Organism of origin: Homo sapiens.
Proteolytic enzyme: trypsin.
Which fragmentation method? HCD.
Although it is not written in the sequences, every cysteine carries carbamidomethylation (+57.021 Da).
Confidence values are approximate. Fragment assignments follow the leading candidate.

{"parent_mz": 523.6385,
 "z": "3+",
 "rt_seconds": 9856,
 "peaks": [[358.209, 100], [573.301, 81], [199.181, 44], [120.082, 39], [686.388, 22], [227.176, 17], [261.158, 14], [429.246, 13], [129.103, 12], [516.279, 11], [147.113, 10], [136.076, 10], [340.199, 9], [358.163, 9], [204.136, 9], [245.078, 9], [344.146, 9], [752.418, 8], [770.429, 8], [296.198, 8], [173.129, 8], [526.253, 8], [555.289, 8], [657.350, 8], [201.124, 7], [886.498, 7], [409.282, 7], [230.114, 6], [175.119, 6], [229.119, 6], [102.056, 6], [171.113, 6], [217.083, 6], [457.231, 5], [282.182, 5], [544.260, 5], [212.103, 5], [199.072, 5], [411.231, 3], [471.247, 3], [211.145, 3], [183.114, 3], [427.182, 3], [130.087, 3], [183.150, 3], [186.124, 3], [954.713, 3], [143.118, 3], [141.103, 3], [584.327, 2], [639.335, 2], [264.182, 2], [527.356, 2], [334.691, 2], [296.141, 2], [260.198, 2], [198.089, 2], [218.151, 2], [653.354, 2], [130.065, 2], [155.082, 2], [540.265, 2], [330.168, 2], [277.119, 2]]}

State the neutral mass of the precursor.
1567.894 Da, where the mass equals 3 times (m/z − 1.00728).

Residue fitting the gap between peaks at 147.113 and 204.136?
The observed gap, 57.023, agrees with the residue mass of glycine (G), 57.021.

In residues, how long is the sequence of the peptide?
16 amino acid residues.

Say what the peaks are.
358.21 y4 | 573.30 y7 | 199.18 a2 | 686.39 y8 | 227.18 b2 | 261.16 y3 | 429.25 y5 | 129.10 y1-H2O | 516.28 y6 | 147.11 y1 | 340.20 y4-H2O | 358.16 internal LN[Deamidated]E | 204.14 y2 | 245.08 internal N[Deamidated]E | 344.15 internal N[Deamidated]EV | 752.42 b7-H2O | 770.43 b7 | 173.13 internal SL-CO | 555.29 y7-H2O | 201.12 internal SL | 886.50 y10 | 229.12 internal LN[Deamidated] | 102.06 immonium E | 171.11 internal LG | 217.08 internal N[Deamidated]E-CO | 457.23 internal LN[Deamidated]EV | 212.10 internal PGG | 471.25 internal ILN[Deamidated]E | 183.11 internal SL-H2O | 130.09 y1-NH3 | 186.12 y2-H2O | 143.12 internal LG-CO | 584.33 b5 | 334.69 y8-H2O 2+ | 155.08 internal PG

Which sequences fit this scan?
- LILN[Deamidated]EVSLLGSAPGGK, probability 99%

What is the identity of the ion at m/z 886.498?
At m/z 886.498 the ion is y10, which denotes the last 10 residues (SLLGSAPGGK), charge 1+.

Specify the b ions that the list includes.
b2, b5 and b7.